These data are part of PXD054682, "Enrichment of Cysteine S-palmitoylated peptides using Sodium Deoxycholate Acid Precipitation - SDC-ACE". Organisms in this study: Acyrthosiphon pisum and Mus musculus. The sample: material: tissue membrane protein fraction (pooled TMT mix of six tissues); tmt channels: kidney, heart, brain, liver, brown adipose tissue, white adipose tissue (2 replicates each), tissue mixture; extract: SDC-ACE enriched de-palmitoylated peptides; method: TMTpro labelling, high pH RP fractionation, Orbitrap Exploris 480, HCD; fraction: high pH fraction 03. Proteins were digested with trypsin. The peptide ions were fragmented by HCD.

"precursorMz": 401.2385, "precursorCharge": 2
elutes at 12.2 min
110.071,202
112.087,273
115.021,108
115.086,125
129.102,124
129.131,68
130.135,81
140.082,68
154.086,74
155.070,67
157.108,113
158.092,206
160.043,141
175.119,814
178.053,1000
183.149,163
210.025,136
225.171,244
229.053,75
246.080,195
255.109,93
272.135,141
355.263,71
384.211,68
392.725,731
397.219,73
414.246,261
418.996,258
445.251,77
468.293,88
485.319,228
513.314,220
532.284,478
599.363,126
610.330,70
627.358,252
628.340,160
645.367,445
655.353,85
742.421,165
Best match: RISGVNR
Confidence in the match: secure
Modified residues: none
Elemental formula: C32H60N14O10
Monoisotopic mass: 800.4617 Da
Mass error: +1.0 ppm
Explained intensity: 56%
Backbone bonds with an ion: 6 of 6
Protein: NADH dehydrogenase [ubiquinone] 1 alpha subcomplex subunit 1 (Ndufa1, O35683)
Position in protein: 53-59
Residues the ladder does not order: none
Assigned peaks: 112.087 [Imm-R-NH3]; 157.108 [y1-H2O]; 158.092 [y1-NH3]; 175.119 [y1]; 272.135 [y2-NH3]; 392.725 [prec-NH3^2+]; 397.219 [b4-NH3]; 414.246 [b4]; 445.251 [y4]; 485.319 [a5]; 513.314 [b5]; 532.284 [y5]; 599.363 [a6]; 610.330 [b6-NH3]; 627.358 [b6]; 628.340 [y6-NH3]; 645.367 [y6]